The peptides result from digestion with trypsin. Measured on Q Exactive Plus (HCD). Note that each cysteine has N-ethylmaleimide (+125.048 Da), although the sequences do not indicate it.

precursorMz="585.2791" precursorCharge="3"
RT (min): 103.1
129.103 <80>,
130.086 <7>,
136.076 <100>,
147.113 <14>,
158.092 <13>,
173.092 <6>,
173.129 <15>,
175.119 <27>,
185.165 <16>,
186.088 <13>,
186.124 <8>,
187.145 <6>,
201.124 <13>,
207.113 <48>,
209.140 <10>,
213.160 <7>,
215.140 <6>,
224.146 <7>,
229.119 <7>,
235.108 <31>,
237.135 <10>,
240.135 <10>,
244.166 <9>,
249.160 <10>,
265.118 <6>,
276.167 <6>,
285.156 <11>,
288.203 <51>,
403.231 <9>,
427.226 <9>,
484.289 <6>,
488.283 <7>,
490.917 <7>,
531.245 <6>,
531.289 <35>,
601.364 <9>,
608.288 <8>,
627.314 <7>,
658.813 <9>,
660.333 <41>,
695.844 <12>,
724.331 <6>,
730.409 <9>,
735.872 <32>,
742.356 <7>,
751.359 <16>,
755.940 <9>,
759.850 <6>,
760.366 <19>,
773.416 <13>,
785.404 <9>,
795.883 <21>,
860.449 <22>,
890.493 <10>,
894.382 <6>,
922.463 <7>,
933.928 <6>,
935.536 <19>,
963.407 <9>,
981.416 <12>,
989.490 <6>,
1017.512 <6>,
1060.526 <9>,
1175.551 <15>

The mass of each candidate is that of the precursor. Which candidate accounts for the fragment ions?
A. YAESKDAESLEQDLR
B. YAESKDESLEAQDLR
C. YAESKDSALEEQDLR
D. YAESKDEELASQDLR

Candidate A, YAESKDAESLEQDLR. The matched b and y ions number 16 for A, 10 for B, 11 for C and 10 for D.

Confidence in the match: very high
Matched peaks: 136.08 imm(Y); 158.09 y1-NH3; 173.13 int(SL-CO); 175.12 y1; 201.12 int(SL); 207.11 a2; 229.12 int(DL); 235.11 b2; 288.20 y2; 403.23 y3; 531.29 y4; 660.33 y5; 695.84 y12++; 751.36 y13-H2O++; 760.37 y13++; 773.42 y6; 795.88 y14++; 860.45 y7; 894.38 b8; 963.41 b9-H2O; 981.42 b9; 989.49 y8; 1060.53 y9; 1175.55 y10